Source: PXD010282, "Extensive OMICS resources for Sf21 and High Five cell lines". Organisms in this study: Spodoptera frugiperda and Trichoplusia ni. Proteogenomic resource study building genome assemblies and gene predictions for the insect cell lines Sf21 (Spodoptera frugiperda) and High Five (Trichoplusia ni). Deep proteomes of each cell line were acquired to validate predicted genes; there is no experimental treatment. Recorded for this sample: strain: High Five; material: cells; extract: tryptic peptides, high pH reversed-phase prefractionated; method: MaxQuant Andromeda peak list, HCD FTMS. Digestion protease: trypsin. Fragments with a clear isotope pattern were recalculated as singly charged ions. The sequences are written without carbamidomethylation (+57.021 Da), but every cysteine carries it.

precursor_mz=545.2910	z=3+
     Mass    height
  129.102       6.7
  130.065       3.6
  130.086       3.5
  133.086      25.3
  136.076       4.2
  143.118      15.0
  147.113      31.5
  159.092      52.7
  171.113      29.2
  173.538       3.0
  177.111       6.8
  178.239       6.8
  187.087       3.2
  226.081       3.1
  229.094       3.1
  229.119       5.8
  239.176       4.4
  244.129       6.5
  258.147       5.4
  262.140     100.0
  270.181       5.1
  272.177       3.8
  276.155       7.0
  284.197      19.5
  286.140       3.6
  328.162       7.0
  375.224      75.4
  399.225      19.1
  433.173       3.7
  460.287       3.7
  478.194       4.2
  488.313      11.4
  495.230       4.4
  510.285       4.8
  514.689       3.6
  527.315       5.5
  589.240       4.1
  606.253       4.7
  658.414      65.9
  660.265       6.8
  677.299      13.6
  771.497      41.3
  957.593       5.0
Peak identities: y1 +K at 147.113, y2 +E at 276.155, y3 +V at 375.224, y4 +I at 488.313, y6 +IG at 658.414, y7 +I at 771.497, b4 at 478.194, b5 +Q at 606.253, y1-H2O at 129.102, y1-NH3 at 130.086, y2-H2O at 258.147, y5-H2O at 527.315, b6-NH3 at 660.265, int IG-CO at 143.118, int IG at 171.113, int VE at 229.119, int GIV at 270.181, int IIG at 284.197, int GIVE at 399.225, Imm-Y at 136.076, Imm-W at 159.092
Top candidate: QEGYQAWIIGIVEK, probability 99%
Molecular formula: C76H116N18O22; Calculated mass: 1632.8512 Da; Precursor mass error: +0.0 ppm; Matched intensity: 65%; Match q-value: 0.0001; Precursor neutral mass: 1632.851 Da; Stretches of unproven order: Q1-Y4, A6-W7, I9-G10